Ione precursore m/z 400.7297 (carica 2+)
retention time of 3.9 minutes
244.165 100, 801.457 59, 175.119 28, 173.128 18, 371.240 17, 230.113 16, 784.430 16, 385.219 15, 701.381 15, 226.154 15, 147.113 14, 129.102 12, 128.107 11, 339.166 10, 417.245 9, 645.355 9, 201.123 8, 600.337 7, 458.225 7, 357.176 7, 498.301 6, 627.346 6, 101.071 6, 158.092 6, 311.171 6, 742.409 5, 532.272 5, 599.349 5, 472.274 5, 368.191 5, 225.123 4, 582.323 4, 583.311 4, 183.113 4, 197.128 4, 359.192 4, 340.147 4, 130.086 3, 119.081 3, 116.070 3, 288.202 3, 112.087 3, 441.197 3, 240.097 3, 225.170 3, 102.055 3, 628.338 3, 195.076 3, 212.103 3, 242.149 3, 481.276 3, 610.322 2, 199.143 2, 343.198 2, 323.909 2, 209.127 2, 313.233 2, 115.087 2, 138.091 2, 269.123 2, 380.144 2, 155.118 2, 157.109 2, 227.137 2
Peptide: VTQLDPK (confident)
Mods: none
Precursor error: +1.1 ppm
Explained intensity: 45%
Bond coverage: 6 of 6
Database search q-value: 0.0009
Observed mass: 799.445 Da
Residues the ladder does not order: none
Fragment matches:
y2 244.165
a2 173.128
y6 701.381
y2-H2O 226.154
y1 147.113
y1-H2O 129.102
b2 201.123
y5 600.337
internal TQLD 458.225
internal QLD 357.176
Q immonium 101.071
b3-H2O 311.171
y4 472.274
y5-H2O 582.323
y5-NH3 583.311
b2-H2O 183.113
y3 359.192
y1-NH3 130.086
internal TQL 343.198
y2-NH3 227.137

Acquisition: Proteolysis was carried out with trypsin. MS instrument: Orbitrap Fusion Lumos.